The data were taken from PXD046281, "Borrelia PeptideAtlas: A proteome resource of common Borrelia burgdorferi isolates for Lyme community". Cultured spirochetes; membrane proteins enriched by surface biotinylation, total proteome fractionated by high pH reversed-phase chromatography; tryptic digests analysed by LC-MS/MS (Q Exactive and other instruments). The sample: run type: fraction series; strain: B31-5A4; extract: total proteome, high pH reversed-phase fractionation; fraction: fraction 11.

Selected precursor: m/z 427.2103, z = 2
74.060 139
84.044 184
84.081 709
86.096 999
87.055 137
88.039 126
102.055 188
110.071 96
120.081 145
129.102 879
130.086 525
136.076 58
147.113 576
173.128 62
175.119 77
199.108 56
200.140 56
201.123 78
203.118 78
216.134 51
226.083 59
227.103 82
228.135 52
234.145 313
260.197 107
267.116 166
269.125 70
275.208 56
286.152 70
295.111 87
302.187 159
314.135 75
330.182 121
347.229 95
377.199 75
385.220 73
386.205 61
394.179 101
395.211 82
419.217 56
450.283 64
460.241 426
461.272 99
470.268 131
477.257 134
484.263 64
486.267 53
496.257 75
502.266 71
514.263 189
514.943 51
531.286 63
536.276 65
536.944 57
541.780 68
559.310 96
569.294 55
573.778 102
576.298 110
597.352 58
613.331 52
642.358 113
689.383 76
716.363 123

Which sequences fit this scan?
M(ox)FVPESK (confidence 99%)

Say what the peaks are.
84.044: imm(E-H2O) | 84.081: imm(K-NH3) | 102.055: imm(E) | 120.081: imm(F) | 129.102: y1-H2O | 130.086: y1-NH3 | 147.113: y1 | 216.134: y2-H2O | 234.145: y2 | 267.116: a2 | 295.111: b2 | 314.135: int PES | 330.182: b3-CH4SO | 394.179: b3 | 395.211: precursor-CH4SO²⁺ | 460.241: y4 | 559.310: y5

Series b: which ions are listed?
b2 and b3.